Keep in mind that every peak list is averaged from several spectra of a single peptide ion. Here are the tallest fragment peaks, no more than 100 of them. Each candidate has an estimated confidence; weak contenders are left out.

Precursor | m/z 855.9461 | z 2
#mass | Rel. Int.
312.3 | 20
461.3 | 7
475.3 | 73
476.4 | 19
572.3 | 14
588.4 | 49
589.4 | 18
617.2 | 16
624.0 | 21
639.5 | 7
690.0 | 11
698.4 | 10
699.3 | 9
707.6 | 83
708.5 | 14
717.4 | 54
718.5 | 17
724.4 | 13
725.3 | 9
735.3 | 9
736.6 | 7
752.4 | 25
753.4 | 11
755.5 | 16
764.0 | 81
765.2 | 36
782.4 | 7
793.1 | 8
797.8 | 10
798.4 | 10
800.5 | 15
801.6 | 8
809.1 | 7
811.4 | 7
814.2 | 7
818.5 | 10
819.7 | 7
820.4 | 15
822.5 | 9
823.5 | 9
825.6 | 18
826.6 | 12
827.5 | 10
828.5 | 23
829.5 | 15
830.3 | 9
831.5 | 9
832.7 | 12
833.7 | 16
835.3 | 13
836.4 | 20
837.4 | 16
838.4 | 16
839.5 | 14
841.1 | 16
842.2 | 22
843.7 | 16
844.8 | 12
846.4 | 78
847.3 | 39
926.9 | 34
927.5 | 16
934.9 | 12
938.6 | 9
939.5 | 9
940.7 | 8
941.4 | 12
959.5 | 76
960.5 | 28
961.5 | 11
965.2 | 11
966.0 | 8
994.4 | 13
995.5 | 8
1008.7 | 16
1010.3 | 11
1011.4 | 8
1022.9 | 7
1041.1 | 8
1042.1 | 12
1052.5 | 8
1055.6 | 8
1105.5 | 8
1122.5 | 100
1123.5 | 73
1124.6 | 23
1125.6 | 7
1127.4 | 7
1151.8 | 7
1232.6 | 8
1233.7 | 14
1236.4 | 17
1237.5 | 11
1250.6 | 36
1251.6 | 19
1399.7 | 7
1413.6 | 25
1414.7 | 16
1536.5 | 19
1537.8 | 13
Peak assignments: 312.3 y2 | 475.3 y3 | 588.4 y4 | 717.4 y5 | 846.4 y6 | 959.5 y7 | 1122.5 y8 | 1250.6 y9 | 1413.6 y10 | 707.6 y10++ | 764.0 y11++ | 820.4 y12++ | 461.3 b4 | 752.4 b6 | 994.4 b8 | 1399.7 b11 | 1232.6 y9-H2O | 811.4 y12-H2O++ | 572.3 b5-NH3 | 735.3 b6-NH3 | 1105.5 b9-H2O or y8-NH3 | 476.4 y3 isotope | 718.5 y5 isotope | 753.4 b6 isotope | 960.5 y7 isotope | 995.5 b8 isotope | 1251.6 y9 isotope | 1414.7 y10 isotope
What it could be:
* AIIYQYIEEIYHR, probability 99%
Modified residues: none | Chemical formula: C81H119N19O22 | Protein's organism: Rattus norvegicus | Order taken from the database: H12-R13

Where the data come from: Species of origin: Rattus norvegicus. Ions fragmented via CID. Fragments were measured at unit resolution, so match them within 0.5 m/z.